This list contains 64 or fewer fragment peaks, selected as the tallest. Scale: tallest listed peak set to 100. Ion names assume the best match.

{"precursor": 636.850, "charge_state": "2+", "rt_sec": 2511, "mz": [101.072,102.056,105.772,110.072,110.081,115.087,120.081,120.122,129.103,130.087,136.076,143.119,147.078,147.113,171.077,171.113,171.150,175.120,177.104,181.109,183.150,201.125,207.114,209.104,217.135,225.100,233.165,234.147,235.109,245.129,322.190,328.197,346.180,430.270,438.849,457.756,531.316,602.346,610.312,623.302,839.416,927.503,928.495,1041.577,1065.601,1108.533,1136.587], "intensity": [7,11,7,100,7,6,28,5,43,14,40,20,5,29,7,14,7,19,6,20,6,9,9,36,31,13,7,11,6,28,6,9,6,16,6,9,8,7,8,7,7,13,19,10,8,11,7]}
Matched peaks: Imm-F at 120.08; y(1)-H2O at 129.10; y(1)-NH3 at 130.09; y(1) at 147.11; a(2) at 217.14; y(2) at 234.15; b(2) at 245.13; b(3) at 346.18; y(4) at 430.27; y(5) at 531.32; y(6) at 602.35; y(9) at 927.50
Match: PFTPDLATPVSK (0.99)
Molecular formula: C59H93N13O18 | Share of listed intensity explained: 33% | Bond coverage: 7 of 11 | Protein match: Aconitate hydratase, mitochondrial (ACO1, P19414) | Position in protein: 349-360 | Protein's organism: Saccharomyces cerevisiae | Observed mass: 1271.685 Da | Order taken from the database: P1-F2, P4-L6, P9-V10

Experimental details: Organism: Saccharomyces cerevisiae. Sample details: material: mitochondria; genotype: wild type; method: Orbitrap Exploris 480, DDA positive mode. Proteolysis: trypsin. How were the ions fragmented? By HCD.